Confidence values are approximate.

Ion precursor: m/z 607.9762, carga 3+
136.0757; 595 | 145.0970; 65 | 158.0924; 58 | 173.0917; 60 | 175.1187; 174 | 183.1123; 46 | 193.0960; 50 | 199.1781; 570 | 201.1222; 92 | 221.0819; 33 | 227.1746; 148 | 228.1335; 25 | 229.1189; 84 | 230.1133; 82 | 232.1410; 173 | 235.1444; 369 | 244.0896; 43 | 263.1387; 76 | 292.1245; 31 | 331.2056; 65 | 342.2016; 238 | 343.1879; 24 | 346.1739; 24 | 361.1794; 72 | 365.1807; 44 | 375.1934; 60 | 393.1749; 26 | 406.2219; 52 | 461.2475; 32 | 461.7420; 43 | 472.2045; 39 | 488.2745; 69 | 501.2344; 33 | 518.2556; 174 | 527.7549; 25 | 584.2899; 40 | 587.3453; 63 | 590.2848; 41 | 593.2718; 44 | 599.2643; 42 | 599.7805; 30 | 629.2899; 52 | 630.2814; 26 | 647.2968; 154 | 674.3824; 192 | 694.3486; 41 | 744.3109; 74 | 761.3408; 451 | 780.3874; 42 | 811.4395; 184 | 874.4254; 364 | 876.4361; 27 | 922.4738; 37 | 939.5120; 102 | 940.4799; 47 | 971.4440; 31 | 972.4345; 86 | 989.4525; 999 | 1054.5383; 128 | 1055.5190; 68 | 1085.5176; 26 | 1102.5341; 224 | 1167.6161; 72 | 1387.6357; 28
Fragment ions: 175.1187 y1, 375.1934 y3, 488.2745 y4, 587.3453 y5, 674.3824 y6, 811.4395 y7, 406.2219 y7²⁺, 939.5120 y8, 1054.5383 y9, 1167.6161 y10, 694.3486 y12²⁺, 780.3874 y14²⁺, 263.1387 b2, 158.0924 y1-NH3, 922.4738 y8-NH3, 461.2475 y8-H2O²⁺, 461.7420 y8-NH3²⁺, 346.1739 b3-H2O, 235.1444 a2, 230.1133 int TAG, 393.1749 int TAGY, 136.0757 immonium Y
Proposed peptide: YVTAGYLDQHSVLAER
Posterior probability: 99%
PTMs: none | Precursor mass error: +0.6 ppm | Explained intensity: 34% | Backbone bonds with an ion: 11 of 15 | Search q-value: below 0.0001 | Taxon: Streptococcus pneumoniae | Observed mass: 1820.907 Da

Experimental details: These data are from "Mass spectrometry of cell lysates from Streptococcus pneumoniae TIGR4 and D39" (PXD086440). The study's record names Streptococcus pneumoniae TIGR4 and Streptococcus pneumoniae D39. The sample: strain: TIGR4; genotype: wild type; material: cell lysate; extract: size-exclusion fractions 4-5, >10 kDa, SDS-PAGE band. Digestion enzyme: trypsin. Spectra were acquired on Q Exactive HF.